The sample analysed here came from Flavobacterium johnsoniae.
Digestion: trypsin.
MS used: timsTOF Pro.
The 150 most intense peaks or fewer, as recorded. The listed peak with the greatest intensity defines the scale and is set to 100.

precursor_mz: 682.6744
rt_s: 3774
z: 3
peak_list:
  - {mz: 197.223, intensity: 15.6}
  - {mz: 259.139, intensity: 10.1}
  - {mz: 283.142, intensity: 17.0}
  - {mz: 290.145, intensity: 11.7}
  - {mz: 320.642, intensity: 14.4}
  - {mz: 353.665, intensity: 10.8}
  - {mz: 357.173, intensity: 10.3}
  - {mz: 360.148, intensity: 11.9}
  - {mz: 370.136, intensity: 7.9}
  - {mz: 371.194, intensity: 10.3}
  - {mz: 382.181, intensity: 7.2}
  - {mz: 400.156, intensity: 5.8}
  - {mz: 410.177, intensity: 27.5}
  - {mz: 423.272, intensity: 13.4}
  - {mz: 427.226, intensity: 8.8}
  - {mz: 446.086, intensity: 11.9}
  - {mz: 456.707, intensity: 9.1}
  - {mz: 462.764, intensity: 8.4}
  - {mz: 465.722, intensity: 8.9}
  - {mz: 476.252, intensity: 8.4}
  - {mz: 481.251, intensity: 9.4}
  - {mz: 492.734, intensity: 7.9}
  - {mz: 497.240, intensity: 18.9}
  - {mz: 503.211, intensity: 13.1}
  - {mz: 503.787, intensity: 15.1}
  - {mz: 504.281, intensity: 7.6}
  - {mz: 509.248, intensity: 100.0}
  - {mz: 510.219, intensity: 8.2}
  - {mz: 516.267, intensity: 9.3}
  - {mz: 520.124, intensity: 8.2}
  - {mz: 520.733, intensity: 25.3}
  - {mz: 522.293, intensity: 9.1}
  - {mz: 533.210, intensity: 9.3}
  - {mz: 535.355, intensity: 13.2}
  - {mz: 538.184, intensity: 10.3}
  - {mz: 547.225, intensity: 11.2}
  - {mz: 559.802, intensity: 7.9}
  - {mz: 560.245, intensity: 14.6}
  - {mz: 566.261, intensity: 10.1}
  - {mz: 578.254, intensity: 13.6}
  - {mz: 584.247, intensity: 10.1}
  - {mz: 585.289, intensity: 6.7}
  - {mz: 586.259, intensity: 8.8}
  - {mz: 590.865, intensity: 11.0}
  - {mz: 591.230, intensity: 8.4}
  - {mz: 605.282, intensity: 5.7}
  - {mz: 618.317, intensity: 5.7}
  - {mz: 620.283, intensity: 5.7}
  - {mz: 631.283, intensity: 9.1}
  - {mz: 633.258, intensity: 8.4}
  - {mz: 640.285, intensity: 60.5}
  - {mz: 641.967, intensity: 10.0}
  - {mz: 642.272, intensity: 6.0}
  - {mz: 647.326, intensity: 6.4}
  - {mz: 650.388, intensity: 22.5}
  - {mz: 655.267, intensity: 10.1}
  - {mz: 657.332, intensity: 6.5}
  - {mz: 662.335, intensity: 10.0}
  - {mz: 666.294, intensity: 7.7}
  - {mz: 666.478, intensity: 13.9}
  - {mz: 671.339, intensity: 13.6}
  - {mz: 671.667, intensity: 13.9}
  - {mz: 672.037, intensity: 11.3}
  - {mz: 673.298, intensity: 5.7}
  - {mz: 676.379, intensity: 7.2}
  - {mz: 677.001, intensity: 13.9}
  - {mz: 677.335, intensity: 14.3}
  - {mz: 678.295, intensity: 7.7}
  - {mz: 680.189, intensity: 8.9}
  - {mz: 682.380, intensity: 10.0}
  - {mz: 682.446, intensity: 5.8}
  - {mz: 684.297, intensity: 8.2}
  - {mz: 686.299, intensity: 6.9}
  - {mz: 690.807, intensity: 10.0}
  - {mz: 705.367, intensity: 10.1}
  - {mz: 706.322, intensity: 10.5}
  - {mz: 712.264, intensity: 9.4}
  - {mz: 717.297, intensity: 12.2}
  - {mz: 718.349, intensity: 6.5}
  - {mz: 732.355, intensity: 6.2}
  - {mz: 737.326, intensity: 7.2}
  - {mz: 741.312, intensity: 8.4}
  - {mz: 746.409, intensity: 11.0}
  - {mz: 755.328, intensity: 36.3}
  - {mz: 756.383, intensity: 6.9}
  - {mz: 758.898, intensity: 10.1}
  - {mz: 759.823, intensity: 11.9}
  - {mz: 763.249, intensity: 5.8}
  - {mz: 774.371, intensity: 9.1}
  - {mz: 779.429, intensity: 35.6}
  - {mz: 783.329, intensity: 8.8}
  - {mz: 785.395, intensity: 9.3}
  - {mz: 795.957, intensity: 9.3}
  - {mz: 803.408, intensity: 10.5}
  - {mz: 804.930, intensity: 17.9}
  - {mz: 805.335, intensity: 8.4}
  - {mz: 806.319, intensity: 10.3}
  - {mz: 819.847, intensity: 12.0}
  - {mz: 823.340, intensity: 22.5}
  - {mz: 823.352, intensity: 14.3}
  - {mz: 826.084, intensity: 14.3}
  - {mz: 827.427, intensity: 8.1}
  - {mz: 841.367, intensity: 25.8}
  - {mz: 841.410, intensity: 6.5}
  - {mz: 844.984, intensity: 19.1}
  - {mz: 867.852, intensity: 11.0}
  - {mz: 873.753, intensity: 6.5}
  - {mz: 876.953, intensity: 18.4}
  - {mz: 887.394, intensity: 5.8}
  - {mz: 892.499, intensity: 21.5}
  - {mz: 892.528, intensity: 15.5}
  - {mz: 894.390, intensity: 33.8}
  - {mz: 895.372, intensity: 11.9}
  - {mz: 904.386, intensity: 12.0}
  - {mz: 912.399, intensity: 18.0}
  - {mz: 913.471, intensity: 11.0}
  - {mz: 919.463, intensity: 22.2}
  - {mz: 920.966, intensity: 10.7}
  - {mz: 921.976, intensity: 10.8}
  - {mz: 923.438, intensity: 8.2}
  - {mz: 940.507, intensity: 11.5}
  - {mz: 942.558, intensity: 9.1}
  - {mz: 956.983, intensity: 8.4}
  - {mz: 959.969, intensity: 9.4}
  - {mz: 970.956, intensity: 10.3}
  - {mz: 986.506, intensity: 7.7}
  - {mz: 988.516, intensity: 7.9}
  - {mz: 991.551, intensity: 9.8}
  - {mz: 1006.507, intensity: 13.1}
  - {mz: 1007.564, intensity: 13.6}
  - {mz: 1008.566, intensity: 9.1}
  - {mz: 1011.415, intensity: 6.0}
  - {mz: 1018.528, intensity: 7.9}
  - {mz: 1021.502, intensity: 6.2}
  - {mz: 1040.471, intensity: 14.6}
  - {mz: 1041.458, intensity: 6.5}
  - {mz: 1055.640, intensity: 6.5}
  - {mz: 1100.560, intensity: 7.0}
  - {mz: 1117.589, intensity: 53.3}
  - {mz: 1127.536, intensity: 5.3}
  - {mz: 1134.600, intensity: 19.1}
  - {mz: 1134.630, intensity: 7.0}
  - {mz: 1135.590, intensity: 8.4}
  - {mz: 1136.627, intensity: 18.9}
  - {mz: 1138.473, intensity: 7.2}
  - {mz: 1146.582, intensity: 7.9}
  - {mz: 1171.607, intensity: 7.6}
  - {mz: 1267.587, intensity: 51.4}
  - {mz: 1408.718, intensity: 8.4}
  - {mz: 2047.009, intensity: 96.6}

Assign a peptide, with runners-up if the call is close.
HASNVMNSAQNIEDIFKK (very high, 99%)

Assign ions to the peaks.
b6++ = 320.642 | a4 = 382.181 | b4 = 410.177 | b9++ = 456.707 | a5 = 481.251 | y8++ = 503.787 | internal-DIFK = 504.281 | b5 = 509.248 | b10++ = 520.733 | y4 = 535.355 | b6 = 640.285 | y5 = 650.388 | prec-NH3+++ = 677.001 | prec-NH3+++ isotope = 677.335 | y6 = 779.429 | b8-H2O = 823.352 | b8 = 841.367 | y7 = 892.528 | b9-H2O = 894.390 | b9-NH3 = 895.372 | b9 = 912.399 | y16++ = 919.463 | b10 = 1040.471 | y9-NH3 = 1117.589 | y9 = 1134.600 | b12 = 1267.587

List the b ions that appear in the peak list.
b4, b5, b6, b8, b9, b10 and b12.

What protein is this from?
Aldehyde dehydrogenase (Fjoh_4244, A5FC19), residues 154 to 171.